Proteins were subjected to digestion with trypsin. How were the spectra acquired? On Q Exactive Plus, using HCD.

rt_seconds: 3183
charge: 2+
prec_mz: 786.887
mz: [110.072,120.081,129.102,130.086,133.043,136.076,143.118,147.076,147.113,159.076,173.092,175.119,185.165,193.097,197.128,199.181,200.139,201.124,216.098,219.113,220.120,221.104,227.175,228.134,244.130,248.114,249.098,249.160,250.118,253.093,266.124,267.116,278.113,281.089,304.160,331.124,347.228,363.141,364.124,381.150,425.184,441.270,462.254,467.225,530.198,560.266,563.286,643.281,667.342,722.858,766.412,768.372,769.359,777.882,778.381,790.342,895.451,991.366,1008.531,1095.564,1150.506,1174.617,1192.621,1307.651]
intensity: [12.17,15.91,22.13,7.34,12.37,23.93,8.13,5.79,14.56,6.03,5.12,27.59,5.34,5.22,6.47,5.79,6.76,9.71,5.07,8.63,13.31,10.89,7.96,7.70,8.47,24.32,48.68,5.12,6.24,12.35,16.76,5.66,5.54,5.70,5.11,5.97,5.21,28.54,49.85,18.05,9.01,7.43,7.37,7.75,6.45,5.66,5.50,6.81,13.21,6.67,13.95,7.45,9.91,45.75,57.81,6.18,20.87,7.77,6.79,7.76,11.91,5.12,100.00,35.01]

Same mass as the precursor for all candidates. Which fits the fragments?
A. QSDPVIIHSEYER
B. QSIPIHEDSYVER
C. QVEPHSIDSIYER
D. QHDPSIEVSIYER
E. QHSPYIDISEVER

D = QHDPSIEVSIYER. Matched b and y ions by option: 6 for A, 4 for B, 8 for C, 13 for D and 5 for E.

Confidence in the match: high, 99%
Identified fragments: y10 at 1192.62, parent-NH3^2 at 778.38, b3-NH3 at 364.12, b2-NH3 at 249.10, parent-H2O^2 at 777.88, y11 at 1307.65, b3-H2O at 363.14, y1 at 175.12, b2-H2O at 248.11, Y immonium at 136.08, y7 at 895.45, b3 at 381.15, b2 at 266.12, y6 at 766.41, y5 at 667.34, int. HD at 253.09, H immonium at 110.07, int. SI at 201.12, y9 at 1095.56, y3 at 467.23, y8 at 1008.53, y12^2 at 722.86, b7-NH3 at 790.34, y4-NH3 at 563.29, y10-H2O at 1174.62, y2 at 304.16